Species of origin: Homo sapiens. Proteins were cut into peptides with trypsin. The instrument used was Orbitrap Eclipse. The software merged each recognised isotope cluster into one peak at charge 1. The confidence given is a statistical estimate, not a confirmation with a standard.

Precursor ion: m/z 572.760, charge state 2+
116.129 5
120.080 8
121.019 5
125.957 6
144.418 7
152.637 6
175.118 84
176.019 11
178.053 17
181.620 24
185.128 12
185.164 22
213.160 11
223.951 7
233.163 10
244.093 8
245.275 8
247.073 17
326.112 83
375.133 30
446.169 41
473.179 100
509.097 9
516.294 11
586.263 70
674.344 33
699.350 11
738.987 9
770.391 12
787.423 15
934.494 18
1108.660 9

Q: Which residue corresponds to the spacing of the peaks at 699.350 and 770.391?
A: The interval measures 71.041 and matches alanine (A), residue mass 71.037.

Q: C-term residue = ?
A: Arginine, i.e. R.

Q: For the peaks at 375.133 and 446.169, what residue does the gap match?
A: The gap equals 71.036 and corresponds to alanine (A), which has a residue mass of 71.037.

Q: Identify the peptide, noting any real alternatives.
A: MDQAIIFC(triox)R, probable

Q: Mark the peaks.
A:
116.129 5 unassigned
120.080 8 F immonium
121.019 5 unassigned
125.957 6 unassigned
144.418 7 unassigned
152.637 6 unassigned
175.118 84 y1
176.019 11 unassigned
178.053 17 unassigned
181.620 24 unassigned
185.128 12 internal-AI
185.164 22 unassigned
213.160 11 unassigned
223.951 7 unassigned
233.163 10 unassigned
244.093 8 internal-DQ
245.275 8 unassigned
247.073 17 b2
326.112 83 y2
375.133 30 b3
446.169 41 b4
473.179 100 y3
509.097 9 unassigned
516.294 11 unassigned
586.263 70 y4
674.344 33 unassigned
699.350 11 y5
738.987 9 unassigned
770.391 12 y6
787.423 15 unassigned
934.494 18 unassigned
1108.660 9 unassigned

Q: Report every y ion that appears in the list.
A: y1, y2, y3, y4, y5 and y6.

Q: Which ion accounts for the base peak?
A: m/z 473.179 is assigned as y3, that is, the last 3 residues (FCR), charge 1+.

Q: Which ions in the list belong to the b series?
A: b2, b3 and b4.